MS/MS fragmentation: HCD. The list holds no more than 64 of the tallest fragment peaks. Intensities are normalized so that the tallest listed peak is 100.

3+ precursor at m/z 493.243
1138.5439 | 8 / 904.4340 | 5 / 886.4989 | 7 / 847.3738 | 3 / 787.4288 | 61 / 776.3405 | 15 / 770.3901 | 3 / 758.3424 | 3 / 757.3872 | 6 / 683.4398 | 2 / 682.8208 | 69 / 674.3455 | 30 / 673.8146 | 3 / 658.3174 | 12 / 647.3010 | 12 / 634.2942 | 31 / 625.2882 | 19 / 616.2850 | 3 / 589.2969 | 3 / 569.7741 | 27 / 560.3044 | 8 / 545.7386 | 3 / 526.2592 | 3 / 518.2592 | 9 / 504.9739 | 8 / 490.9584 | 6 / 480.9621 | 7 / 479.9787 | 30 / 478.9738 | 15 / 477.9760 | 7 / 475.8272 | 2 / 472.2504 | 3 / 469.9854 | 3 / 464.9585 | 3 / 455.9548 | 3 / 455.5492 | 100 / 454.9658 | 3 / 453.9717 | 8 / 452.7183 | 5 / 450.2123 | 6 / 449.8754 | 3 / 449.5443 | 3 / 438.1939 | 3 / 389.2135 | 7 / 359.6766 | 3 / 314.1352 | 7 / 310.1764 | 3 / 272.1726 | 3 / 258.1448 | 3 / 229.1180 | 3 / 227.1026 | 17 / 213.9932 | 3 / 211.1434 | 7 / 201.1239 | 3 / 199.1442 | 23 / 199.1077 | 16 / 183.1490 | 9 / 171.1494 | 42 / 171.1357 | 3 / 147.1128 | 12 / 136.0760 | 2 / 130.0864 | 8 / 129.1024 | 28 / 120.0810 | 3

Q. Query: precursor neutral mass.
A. 1476.707 Da [(m/z − 1.00728) × 3].

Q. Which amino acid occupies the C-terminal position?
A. K (lysine).

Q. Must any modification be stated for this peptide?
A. The answer is no.

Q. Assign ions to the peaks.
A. 147.1128 y1; 389.2135 y3; 518.2592 y4; 647.3010 y5; 776.3405 y6; 904.4340 y7; 452.7183 y7++; 526.2592 y8++; 1138.5439 y9; 569.7741 y9++; 634.2942 y10++; 682.8208 y11++; 455.5492 y11+++; 211.1434 b2; 129.1024 y1-H2O; 130.0864 y1-NH3; 258.1448 y2-NH3; 758.3424 y6-H2O; 625.2882 y10-H2O++; 673.8146 y11-H2O++; 183.1490 a2; 314.1352 internal-PES; 589.2969 internal-PESFK; 120.0810 F immonium

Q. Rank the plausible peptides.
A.
1. LPESFKEEENQK [0.99]